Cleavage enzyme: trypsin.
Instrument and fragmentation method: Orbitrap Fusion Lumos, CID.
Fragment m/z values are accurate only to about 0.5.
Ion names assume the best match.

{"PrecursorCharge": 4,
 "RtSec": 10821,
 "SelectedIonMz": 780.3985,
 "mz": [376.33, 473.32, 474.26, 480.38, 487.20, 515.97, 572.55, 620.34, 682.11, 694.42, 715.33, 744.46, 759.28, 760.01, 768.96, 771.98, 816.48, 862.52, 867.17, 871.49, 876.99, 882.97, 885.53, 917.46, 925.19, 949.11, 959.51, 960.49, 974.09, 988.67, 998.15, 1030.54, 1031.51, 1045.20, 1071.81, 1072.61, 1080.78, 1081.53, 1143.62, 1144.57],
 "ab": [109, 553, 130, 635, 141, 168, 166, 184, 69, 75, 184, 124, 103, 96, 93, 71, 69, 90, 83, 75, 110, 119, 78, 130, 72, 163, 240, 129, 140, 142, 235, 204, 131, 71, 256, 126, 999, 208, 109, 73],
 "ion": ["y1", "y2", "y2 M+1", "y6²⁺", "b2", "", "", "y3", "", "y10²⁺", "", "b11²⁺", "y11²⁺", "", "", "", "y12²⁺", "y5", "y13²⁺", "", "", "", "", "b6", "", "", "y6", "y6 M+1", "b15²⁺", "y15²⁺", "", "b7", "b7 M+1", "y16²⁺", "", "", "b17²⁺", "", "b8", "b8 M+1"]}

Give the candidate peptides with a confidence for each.
- [TMT6plex]-EQAMDLIIQDTDENTNVPEIM[Oxidation]PK[TMT6plex] (confidence 0.99)